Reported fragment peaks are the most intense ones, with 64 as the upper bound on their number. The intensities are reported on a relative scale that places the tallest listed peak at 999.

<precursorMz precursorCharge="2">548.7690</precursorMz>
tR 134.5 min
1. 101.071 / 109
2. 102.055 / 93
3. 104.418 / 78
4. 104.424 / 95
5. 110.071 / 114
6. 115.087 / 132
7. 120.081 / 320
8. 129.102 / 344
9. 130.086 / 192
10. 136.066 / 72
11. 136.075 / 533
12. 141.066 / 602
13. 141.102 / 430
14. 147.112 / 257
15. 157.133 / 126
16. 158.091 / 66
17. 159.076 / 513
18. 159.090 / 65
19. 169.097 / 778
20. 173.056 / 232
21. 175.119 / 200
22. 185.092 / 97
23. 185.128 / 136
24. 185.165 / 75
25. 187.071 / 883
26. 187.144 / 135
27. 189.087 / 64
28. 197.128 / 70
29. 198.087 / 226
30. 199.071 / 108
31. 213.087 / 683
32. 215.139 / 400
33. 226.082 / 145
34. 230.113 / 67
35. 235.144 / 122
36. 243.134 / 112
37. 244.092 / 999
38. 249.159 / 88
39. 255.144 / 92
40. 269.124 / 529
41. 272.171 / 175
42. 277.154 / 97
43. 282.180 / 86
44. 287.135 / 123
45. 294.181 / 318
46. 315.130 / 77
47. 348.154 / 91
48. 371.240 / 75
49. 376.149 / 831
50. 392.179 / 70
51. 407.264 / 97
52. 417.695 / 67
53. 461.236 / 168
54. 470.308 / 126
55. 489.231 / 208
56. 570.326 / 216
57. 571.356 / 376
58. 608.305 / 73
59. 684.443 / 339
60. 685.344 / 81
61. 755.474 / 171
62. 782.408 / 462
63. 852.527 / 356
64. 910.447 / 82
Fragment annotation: 244.092 -> b3 | 187.071 -> b2 | 376.149 -> int PDY | 136.075 -> imm. Y | 159.076 -> a2 | 782.408 -> y6 | 129.102 -> y1-H2O | 120.081 -> imm. F | 294.181 -> y2 | 147.112 -> y1 | 570.326 -> y4 | 489.231 -> int PDYL | 130.086 -> y1-NH3 | 226.082 -> b3-H2O | 287.135 -> a4 | 277.154 -> y2-NH3 | 407.264 -> y3 | 315.130 -> b4 | 392.179 -> int DYL
Putative peptide: ADGAPDYLFK
Conf.: 0.99
Alternative assignments: n/a
PTMs: none
Calculated mass: 1095.5237 Da
Intensity explained: 44%
Cleavages seen: 7 of 9
Source protein: Protein HflK (hflK, A0ABR4RBU8)
Measured neutral mass: 1095.523 Da
Order not fixed by the main ion series: A1-D2, P5-D6

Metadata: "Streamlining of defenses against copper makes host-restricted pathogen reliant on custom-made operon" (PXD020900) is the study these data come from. Organism of origin: Bordetella bronchiseptica. Conditions of this sample: material: cells; medium: Stainer-Scholte medium. Cleavage enzyme: trypsin. Instrument used: Q Exactive.